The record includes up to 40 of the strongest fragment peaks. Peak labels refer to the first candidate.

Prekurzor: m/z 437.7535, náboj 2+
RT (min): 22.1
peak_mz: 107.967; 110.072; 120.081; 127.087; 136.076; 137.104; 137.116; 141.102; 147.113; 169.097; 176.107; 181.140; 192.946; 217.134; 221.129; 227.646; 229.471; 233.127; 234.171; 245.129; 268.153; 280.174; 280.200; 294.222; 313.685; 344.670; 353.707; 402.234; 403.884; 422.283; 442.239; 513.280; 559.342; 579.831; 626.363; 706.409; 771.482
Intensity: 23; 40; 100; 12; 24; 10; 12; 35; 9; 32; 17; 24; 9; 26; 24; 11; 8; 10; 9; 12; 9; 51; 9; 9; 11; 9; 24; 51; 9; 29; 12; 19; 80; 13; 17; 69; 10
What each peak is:
ion	m/z
imm H	110.072
imm F	120.081
a2	141.102
b2	169.097
y1	181.140
internal PF-CO	217.134
internal PF	245.129
y4 2+	280.174
y2	294.222
y5 2+	353.707
y6 2+	402.234
y3	422.283
y4	559.342
y5	706.409
Sequence: APFHQLR[Label:13C(6)] - firm
Chemical formula: C34[13C]6H61N13O9
Theoretical neutral mass: 873.4916 Da
Precursor mass error: +0.9 ppm
Share of listed intensity explained: 66%
Bond coverage: 6 of 6
Order taken from the database: none

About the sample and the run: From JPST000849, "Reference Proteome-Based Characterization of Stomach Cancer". This sample is of Homo sapiens origin. Digest: trypsin. The measurements used Q Exactive as the mass spectrometer and HCD for fragmentation.